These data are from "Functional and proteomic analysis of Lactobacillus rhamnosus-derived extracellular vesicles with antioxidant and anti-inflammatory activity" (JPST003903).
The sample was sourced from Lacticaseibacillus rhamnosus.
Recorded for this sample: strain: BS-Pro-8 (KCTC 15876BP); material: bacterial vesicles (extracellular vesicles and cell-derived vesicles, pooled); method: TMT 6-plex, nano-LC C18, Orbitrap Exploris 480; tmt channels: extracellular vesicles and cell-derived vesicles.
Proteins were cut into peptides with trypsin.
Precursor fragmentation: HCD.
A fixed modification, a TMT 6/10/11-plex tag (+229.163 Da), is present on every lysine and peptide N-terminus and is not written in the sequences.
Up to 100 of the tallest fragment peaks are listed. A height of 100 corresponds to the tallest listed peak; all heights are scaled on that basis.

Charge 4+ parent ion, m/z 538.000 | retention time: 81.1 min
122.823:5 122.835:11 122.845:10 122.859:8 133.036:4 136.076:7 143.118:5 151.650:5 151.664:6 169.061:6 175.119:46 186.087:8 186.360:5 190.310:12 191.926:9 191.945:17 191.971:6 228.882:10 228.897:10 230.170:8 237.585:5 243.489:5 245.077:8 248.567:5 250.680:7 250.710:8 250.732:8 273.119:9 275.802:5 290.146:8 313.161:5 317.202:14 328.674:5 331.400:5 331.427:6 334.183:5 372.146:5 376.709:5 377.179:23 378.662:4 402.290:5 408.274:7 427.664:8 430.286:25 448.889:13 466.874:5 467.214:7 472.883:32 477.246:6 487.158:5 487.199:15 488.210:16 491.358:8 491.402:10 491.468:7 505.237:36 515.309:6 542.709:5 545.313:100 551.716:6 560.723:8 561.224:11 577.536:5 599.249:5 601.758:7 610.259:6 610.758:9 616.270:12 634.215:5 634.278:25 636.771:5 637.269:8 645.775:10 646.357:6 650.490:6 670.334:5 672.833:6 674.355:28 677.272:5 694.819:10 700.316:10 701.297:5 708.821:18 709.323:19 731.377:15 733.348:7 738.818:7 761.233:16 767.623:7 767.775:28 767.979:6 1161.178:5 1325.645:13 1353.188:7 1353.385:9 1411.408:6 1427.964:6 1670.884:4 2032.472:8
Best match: SLDEGQAVSYDVEQSDR plus a sodium ion in place of a proton (+21.982 Da), site not determined
How sure: 0.90
Protein match: Cold-shock protein (BWR10_02770, A0A0D6UDG8) | Position in protein: 40-56
Ions assigned: Imm-Y 136.076 | y1 175.119 | internal GQ 186.087 | intact tag 230.170 | internal DE 245.077 | y2-NH3 273.119 | y2 290.146 | b1 317.202 | y3 377.179 | a2 402.290 | b2 430.286 | y4-NH3 488.210 | y4 505.237 | b3 545.313 | y10++ 610.259 | y10++ isotope 610.758 | y5-H2O 616.270 | y5 634.278 | y11-H2O++ 636.771 | y11-NH3++ 637.269 | a4 646.357 | b4 674.355 | y12-NH3++ 701.297 | b5 731.377 | y6 733.348